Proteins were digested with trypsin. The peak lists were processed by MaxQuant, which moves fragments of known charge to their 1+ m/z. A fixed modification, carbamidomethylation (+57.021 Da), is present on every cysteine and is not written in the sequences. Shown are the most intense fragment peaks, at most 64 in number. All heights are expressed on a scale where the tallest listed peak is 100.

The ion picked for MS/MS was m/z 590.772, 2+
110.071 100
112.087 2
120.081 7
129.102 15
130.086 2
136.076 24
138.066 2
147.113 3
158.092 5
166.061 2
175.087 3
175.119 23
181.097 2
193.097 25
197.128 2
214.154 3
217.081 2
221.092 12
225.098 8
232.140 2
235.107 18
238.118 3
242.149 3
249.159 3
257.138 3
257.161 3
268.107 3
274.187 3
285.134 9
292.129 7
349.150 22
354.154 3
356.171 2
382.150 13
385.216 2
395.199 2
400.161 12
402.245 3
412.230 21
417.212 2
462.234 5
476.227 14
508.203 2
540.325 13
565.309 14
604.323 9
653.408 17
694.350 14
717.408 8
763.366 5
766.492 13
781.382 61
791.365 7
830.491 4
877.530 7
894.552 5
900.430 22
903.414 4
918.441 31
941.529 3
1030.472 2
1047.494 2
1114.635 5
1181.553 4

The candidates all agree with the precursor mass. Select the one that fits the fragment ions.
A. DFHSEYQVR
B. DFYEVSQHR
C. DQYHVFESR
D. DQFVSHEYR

A, peptide DFHSEYQVR.

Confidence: 99%
Interpreted peaks:
ion	m/z
y1 +R	175.12
y2 +V	274.19
y3 +Q	402.25
y4 +Y	565.31
y5 +E	694.35
y6 +S	781.38
y7 +H	918.44
b3 +DFH	400.16
y1-NH3	158.09
y2-NH3	257.16
y3-NH3	385.22
y6-H2O	763.37
y7-H2O	900.43
y8-H2O	1047.49
b3-H2O	382.15
a2	235.11
internal-SE	217.08
internal-HS	225.10
internal-FH-CO	257.14
internal-FH	285.13
internal-YQ	292.13
internal-SEYQ	508.20
Imm-H	110.07
Imm-R-NH3	112.09
Imm-F	120.08
Imm-Y	136.08